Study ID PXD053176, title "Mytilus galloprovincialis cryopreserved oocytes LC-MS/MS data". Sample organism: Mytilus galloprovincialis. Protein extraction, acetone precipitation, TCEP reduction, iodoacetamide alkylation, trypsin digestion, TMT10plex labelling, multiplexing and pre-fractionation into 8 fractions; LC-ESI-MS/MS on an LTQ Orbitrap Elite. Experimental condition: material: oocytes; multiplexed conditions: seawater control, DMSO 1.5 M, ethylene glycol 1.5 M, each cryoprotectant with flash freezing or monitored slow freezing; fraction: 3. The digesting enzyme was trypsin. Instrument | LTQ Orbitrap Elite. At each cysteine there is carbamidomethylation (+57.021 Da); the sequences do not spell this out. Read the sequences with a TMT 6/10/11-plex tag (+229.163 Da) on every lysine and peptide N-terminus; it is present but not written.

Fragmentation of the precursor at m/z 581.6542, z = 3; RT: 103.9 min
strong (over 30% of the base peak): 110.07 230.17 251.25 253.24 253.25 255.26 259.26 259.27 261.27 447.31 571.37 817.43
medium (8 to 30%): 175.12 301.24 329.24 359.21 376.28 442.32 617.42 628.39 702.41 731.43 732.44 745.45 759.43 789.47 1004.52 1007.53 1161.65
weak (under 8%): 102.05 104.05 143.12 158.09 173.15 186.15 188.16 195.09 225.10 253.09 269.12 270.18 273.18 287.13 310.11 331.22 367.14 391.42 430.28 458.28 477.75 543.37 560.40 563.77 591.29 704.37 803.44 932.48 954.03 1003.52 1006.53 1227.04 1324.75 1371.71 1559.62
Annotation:
376.28,y1 +K
447.31,y2 +A
560.40,y3 +L
617.42,y4 +G
732.44,y5 +D
789.47,y6 +G
329.24,b1 +V
442.32,b2 +L
571.37,b3 +E
702.41,b4 +M
817.43,b5 +D
477.75,b6²⁺ +H
563.77,b8²⁺ +GD
430.28,y2-NH3
301.24,a1
543.37,a3
310.11,internal-DHG
367.14,internal-HGDG
102.05,immonium E
104.05,immonium M
110.07,immonium H
230.17,cleaved tag
Matches:
- VLEMDHGDGLAK (confident)
Error: -1.8 ppm; Bond coverage: 11 of 11; From protein: Aspartate beta-hydroxylase (MGAL_10B069018, A0A8B6BDF7); Precursor neutral mass: 1741.941 Da; Stretches of unproven order: none